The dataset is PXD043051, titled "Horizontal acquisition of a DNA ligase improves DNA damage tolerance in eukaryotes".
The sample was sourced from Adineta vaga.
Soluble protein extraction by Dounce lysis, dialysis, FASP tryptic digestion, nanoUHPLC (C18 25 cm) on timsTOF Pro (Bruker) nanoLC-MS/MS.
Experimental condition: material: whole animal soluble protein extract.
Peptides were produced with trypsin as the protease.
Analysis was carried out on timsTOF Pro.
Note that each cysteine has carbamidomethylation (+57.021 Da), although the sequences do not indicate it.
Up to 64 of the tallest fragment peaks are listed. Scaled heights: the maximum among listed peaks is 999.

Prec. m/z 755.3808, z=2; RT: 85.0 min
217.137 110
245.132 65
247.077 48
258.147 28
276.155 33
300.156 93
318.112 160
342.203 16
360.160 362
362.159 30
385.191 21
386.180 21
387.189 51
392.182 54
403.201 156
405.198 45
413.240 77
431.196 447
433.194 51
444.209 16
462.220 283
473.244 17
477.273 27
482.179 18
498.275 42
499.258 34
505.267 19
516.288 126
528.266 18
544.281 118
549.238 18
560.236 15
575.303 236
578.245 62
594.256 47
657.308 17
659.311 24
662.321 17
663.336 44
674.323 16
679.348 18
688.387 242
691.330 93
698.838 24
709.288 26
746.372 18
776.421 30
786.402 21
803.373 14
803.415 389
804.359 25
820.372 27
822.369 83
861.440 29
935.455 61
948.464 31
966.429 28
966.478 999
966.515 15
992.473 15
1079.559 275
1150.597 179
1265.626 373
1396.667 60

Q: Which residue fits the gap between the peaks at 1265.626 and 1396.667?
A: The residue mass of methionine (M) is 131.040, which matches the gap of 131.041.

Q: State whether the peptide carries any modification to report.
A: No, none.

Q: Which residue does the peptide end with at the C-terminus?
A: Lysine [K].

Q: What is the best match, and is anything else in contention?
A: {"IMDAIYDLLGEEK": "near certain"}

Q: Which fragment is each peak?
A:
m/z 217.137: a2
m/z 245.132: b2
m/z 247.077: int. MD
m/z 258.147: y2-H2O
m/z 276.155: y2
m/z 300.156: int. DAI
m/z 318.112: int. MDA
m/z 342.203: int. DLL
m/z 360.160: b3
m/z 387.189: y3-H2O
m/z 392.182: int. IYD
m/z 403.201: a4
m/z 405.198: y3
m/z 413.240: int. LLGE
m/z 431.196: b4
m/z 444.209: y4-H2O
m/z 462.220: y4
m/z 505.267: int. IYDL
m/z 516.288: a5
m/z 544.281: b5
m/z 575.303: y5
m/z 688.387: y6
m/z 698.838: y12++
m/z 746.372: p-H2O++
m/z 803.415: y7
m/z 804.359: b7-H2O
m/z 822.369: b7
m/z 935.455: b8
m/z 948.464: y8-H2O
m/z 966.478: y8
m/z 1079.559: y9
m/z 1150.597: y10
m/z 1265.626: y11
m/z 1396.667: y12

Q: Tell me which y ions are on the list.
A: y2, y3, y4, y5, y6, y7, y8, y9, y10, y11 and y12.

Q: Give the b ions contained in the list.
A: b2, b3, b4, b5, b7 and b8.

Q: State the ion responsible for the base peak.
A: The peak at m/z 966.478 is assigned to y8, which represents the last 8 residues (YDLLGEEK), charge 1+.